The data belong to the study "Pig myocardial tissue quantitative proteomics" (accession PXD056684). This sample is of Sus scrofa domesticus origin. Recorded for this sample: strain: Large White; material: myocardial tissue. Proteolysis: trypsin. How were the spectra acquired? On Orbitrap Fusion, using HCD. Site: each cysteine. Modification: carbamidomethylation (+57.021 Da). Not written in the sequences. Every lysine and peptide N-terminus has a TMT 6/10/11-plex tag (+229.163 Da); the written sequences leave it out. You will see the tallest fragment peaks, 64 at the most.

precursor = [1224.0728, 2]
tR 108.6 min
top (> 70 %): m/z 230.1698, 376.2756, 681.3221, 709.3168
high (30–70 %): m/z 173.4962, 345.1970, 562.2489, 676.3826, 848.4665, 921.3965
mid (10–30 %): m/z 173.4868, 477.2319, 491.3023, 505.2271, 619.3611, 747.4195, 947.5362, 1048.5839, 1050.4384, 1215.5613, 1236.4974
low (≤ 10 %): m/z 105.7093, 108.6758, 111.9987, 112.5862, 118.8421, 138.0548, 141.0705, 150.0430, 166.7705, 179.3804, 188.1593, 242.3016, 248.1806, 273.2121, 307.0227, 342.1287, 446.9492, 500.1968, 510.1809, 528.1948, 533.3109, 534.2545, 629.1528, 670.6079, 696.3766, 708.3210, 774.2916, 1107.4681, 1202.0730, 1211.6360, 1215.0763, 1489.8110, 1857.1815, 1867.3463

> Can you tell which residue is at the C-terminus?
It is lysine (K).

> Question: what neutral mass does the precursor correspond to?
That works out to 2446.131 Da: (m/z − 1.00728) × 2.

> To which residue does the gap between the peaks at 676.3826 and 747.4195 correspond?
Difference 71.0369, in line with alanine (A) (residue mass 71.0371).

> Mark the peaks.
376.2756 = y(1) +K; 491.3023 = y(2) +D; 619.3611 = y(3) +Q; 676.3826 = y(4) +G; 747.4195 = y(5) +A; 848.4665 = y(6) +T; 947.5362 = y(7) +V; 1048.5839 = y(8) +T; 1211.6360 = y(9) +Y; 345.1970 = b(1) +D; 505.2271 = b(2) +C; 562.2489 = b(3) +G; 709.3168 = b(4) +F; 921.3965 = b(6) +PD; 1050.4384 = b(7) +E; 1107.4681 = b(8) +G; 1236.4974 = b(9) +E; 477.2319 = a(2); 534.2545 = a(3); 681.3221 = a(4); 1215.0763 = prec-H2O 2+; 1215.5613 = prec-NH3 2+; 342.1287 = internal PDE; 528.1948 = internal PDEGE; 230.1698 = whole tag

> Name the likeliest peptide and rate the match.
DCGFPDEGEYTVTAGQDK (prob. 0.99)

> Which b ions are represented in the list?
b1, b2, b3, b4, b6, b7, b8 and b9.

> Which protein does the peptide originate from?
Titin (A0A480SN35), residues 7569 to 7586; number of other genes with the same peptide: 18.